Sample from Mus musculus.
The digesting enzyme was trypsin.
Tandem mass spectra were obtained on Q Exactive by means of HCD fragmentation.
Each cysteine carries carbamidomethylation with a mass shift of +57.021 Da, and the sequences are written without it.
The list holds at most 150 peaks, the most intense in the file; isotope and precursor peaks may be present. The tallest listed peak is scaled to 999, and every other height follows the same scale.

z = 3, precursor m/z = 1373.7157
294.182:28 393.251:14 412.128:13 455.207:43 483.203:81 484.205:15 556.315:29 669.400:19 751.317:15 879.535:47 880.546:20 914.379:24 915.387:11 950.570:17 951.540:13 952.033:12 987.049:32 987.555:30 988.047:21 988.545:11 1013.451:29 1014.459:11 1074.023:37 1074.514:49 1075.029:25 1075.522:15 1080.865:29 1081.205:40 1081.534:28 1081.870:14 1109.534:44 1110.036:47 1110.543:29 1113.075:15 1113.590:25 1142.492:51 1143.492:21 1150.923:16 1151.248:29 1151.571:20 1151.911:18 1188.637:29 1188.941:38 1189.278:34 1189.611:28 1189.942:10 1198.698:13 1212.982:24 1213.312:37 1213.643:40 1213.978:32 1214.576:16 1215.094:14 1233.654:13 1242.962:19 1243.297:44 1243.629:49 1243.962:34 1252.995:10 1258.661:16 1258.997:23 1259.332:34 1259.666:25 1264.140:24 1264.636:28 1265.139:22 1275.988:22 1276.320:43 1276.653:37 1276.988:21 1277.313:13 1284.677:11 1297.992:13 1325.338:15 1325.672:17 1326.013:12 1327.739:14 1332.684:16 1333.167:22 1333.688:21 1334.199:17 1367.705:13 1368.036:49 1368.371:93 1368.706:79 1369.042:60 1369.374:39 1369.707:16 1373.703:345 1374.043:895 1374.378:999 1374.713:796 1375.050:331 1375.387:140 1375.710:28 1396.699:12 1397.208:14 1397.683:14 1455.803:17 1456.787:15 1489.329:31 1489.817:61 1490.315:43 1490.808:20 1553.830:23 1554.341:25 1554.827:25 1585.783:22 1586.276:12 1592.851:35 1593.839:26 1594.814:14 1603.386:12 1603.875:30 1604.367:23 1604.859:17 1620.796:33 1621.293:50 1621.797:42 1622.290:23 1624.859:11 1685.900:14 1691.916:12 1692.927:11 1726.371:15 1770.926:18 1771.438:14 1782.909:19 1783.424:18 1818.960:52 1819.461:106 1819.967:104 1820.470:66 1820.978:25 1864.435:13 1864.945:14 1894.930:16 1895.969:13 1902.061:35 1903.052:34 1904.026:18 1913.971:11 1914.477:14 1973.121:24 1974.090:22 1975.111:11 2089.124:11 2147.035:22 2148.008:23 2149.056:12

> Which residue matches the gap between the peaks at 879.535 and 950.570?
Difference 71.035, in line with alanine (A) (residue mass 71.037).

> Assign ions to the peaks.
294.182 is y2; 393.251 is y3; 455.207 is a4; 483.203 is b4; 484.205 is b4 isotope; 556.315 is y4; 669.400 is y5; 751.317 is b7; 879.535 is y7; 880.546 is y7 isotope; 914.379 is b8; 915.387 is b8 isotope; 950.570 is y8; 951.540 is y16++; 987.049 is y17++; 987.555 is y17++ isotope; 1013.451 is b9; 1014.459 is b9 isotope; 1074.023 is b20++; 1109.534 is b21++; 1110.036 is b21++ isotope; 1110.543 is b21++ 2nd isotope; 1113.075 is y19++; 1142.492 is b10; 1143.492 is b10 isotope; 1198.698 is y10; 1233.654 is y22++; 1258.661 is y34+++; 1258.997 is y34+++ isotope; 1259.332 is y34+++ 2nd isotope; 1259.666 is y34+++ 3rd isotope; 1264.140 is b24++; 1264.636 is b24++ isotope; 1265.139 is b24++ 2nd isotope; 1327.739 is y11; 1332.684 is b25++; 1367.705 is precursor-H2O+++; 1368.036 is precursor-NH3+++; 1368.371 is precursor-NH3+++ isotope; 1368.706 is precursor-NH3+++ 2nd isotope; 1369.042 is precursor-NH3+++ 3rd isotope; 1373.703 is precursor+++; 1374.043 is precursor+++ isotope; 1374.378 is precursor+++ 2nd isotope; 1374.713 is precursor+++ 3rd isotope; 1396.699 is b26++; 1397.208 is b26++ isotope; 1455.803 is y12; 1489.329 is y27++; 1553.830 is y28++; 1554.341 is y28++ isotope; 1592.851 is y13; 1603.386 is y29++; 1603.875 is y29++ isotope; 1604.367 is y29++ 2nd isotope; 1604.859 is y29++ 3rd isotope; 1620.796 is b30++; 1621.293 is b30++ isotope; 1621.797 is b30++ 2nd isotope; 1622.290 is b30++ 3rd isotope; 1691.916 is y14; 1692.927 is y14 isotope; 1818.960 is y33++; 1819.461 is y33++ isotope; 1819.967 is y33++ 2nd isotope; 1820.470 is y33++ 3rd isotope; 1894.930 is b18; 1902.061 is y16; 1903.052 is y16 isotope; 1973.121 is y17; 2147.035 is b20

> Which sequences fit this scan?
VMDHPGNYVEPTIVTGLAHDAPIVHQETFAPILYVFK [90%]